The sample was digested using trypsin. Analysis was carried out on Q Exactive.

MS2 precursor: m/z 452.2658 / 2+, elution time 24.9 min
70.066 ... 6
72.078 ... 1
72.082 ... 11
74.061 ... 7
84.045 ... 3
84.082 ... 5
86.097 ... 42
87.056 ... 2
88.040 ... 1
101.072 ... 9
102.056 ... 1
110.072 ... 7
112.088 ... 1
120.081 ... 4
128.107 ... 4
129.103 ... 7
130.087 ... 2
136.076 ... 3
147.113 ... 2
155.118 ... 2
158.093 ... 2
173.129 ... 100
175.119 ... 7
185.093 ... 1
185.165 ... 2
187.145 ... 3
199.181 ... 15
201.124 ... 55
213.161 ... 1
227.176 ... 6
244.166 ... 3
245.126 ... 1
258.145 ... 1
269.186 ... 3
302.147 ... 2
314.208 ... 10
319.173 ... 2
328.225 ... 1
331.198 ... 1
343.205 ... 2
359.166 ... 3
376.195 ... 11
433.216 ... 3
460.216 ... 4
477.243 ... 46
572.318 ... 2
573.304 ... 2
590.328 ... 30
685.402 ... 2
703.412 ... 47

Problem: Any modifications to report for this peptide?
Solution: No.

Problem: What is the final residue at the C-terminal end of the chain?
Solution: R = arginine.

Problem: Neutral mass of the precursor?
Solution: (m/z − 1.00728) × 2 = 902.517 Da.

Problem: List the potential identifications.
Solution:
- TVLITGGSR (near certain, 99%)

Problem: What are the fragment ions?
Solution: 175.12 y1; 319.17 y3; 376.20 y4; 477.24 y5; 590.33 y6; 703.41 y7; 201.12 b2; 314.21 b3; 158.09 y1-NH3; 245.13 y2-NH3; 302.15 y3-NH3; 359.17 y4-NH3; 460.22 y5-NH3; 572.32 y6-H2O; 573.30 y6-NH3; 685.40 y7-H2O; 343.21 y7-H2O(2+); 74.06 a1; 173.13 a2; 185.17 VL-CO internal; 199.18 LI-CO internal; 213.16 VL internal; 227.18 LI internal; 328.23 LIT internal; 72.08 imm. V; 86.10 imm. L/I; 112.09 imm. R-NH3

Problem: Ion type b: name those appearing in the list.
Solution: b2 and b3.